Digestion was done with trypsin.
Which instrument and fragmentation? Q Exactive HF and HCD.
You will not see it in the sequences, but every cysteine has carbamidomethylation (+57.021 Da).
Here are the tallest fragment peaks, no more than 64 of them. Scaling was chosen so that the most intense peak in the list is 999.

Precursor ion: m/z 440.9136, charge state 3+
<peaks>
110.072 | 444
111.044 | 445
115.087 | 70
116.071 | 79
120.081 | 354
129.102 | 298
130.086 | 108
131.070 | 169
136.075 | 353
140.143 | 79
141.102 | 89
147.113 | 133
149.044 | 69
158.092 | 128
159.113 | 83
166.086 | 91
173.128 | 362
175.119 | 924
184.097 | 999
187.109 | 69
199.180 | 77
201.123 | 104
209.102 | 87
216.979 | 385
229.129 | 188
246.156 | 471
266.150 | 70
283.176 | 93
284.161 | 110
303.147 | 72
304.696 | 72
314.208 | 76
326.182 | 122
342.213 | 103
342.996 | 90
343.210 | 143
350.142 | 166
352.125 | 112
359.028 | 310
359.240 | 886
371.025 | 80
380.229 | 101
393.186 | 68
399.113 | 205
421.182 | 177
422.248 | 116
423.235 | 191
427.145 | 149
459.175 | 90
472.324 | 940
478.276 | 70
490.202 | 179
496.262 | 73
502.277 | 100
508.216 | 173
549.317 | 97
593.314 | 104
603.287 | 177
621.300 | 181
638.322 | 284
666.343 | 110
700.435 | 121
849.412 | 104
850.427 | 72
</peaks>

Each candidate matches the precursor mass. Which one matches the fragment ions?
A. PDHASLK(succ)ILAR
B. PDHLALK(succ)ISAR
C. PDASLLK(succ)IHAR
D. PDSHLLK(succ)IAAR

A
b and y ions matched to peaks: 10 for A, 3 for B, 2 for C and 2 for D.

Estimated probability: 0.90
Peak annotations: 110.072: imm(H), 158.092: y1-NH3, 173.128: internal SL-CO, 175.119: y1, 201.123: internal SL, 209.102: internal HA, 229.129: y2-NH3, 246.156: y2, 342.213: y3-NH3, 350.142: b3, 359.240: y3, 393.186: a4, 421.182: b4, 472.324: y4, 490.202: b5-H2O, 508.216: b5, 603.287: b6-H2O, 621.300: b6, 700.435: y5, 849.412: b7